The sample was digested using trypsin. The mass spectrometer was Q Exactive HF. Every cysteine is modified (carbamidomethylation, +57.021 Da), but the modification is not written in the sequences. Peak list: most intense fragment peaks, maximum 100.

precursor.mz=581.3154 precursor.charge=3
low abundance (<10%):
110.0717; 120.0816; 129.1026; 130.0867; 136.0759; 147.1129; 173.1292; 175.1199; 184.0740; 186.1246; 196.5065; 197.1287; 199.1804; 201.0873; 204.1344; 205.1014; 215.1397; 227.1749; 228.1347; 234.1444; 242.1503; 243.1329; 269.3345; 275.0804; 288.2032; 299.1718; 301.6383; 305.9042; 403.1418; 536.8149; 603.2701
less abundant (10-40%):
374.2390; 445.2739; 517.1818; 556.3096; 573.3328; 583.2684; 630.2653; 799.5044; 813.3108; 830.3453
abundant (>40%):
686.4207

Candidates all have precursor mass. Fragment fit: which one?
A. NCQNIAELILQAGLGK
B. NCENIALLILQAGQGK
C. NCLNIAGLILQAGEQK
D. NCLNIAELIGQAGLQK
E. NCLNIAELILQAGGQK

Choice A (NCQNIAELILQAGLGK).

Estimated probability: 0.99
Fragment ions:
ion	m/z
y7	686.4207
b5	630.2653
b4	517.1818
b7	830.3453
y8	799.5044
b7-NH3	813.3108
y5	445.2739
y6-NH3	556.3096
y6	573.3328
y4	374.2390
b3	403.1418
int(LQ)	242.1503
y2	204.1344
b2	275.0804
int(EL)	243.1329
y1	147.1129
y1-H2O	129.1026
int(NI)	228.1347
int(LI-CO)	199.1804
int(NIA)	299.1718
int(AE)	201.0873
int(LI)	227.1749
int(EL-CO)	215.1397
y2-H2O	186.1246
y1-NH3	130.0867